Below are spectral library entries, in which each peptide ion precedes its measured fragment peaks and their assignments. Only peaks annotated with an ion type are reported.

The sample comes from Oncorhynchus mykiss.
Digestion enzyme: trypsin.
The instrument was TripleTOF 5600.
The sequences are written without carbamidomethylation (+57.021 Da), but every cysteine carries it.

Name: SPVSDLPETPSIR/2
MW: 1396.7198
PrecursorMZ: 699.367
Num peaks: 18
227.102 5 int(PE)
231.099 5 int(ET)
266.154 7 b3-H2O
284.164 12 b3
353.180 7 b4-H2O
468.216 10 b5-H2O
472.289 12 y4
486.218 26 b5
573.345 10 y5
581.290 12 b6-H2O
599.295 20 b6
799.429 100 y7
912.502 32 y8
1027.556 17 y9
1092.508 5 b11-H2O
1096.562 5 y10-H2O
1114.584 41 y10
1213.651 32 y11
How sure: confident

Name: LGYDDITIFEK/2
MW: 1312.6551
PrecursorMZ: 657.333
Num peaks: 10
258.142 17 y2-H2O
276.157 15 y2
423.224 34 y3
536.307 19 y4
637.352 49 y5
750.439 20 y6
865.465 18 y7
980.486 90 y8
1143.555 37 y9
1200.579 100 y10
How sure: confident

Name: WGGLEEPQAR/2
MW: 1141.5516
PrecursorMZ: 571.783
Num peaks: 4
471.263 99 y4
600.305 86 y5
729.347 64 y6
899.446 100 y8
How sure: confident